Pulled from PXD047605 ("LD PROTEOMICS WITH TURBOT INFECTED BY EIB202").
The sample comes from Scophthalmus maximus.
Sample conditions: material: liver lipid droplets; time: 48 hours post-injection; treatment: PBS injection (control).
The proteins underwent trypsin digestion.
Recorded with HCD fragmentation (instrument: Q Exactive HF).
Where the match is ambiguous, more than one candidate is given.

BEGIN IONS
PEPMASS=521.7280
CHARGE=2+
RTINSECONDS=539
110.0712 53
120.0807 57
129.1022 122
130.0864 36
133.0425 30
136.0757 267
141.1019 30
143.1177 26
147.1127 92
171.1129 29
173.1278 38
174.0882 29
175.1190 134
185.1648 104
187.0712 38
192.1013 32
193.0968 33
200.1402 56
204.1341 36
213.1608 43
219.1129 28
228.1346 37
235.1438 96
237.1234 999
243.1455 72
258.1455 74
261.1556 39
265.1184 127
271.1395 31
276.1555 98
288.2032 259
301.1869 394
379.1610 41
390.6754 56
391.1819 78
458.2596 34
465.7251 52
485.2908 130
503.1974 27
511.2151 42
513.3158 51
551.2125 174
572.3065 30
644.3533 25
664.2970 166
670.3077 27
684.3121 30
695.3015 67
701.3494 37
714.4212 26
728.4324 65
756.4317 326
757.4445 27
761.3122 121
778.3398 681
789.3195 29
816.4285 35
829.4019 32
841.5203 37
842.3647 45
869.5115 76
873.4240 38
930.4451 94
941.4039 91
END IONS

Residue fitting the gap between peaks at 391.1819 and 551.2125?
The gap is 160.0306, which matches cysteine (C) with carbamidomethylation, residue mass 160.0306.

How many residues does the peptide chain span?
Residues: 8.

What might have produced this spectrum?
* TYNLC[Carbamidomethyl]DEK, 99%

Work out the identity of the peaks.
{"147.1127": "y1", "276.1555": "y2", "391.1819": "y3", "551.2125": "y4", "664.2970": "y5", "778.3398": "y6", "941.4039": "y7", "265.1184": "b2", "379.1610": "b3", "129.1022": "y1-H2O", "130.0864": "y1-NH3", "258.1455": "y2-H2O", "761.3122": "y6-NH3", "237.1234": "a2", "200.1402": "internal-NL-CO", "228.1346": "internal-NL", "133.0425": "Imm-C(cam)", "136.0757": "Imm-Y"}

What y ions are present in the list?
y1, y2, y3, y4, y5, y6 and y7.

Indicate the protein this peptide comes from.
Choline dehydrogenase (CHDH, A0A8D3AK00), residues 130 to 137 (shared; other genes: 2).

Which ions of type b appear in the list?
b2 and b3.

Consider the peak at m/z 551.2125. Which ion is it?
m/z 551.2125, ion y4, the last 4 residues (CDEK), charge 1+.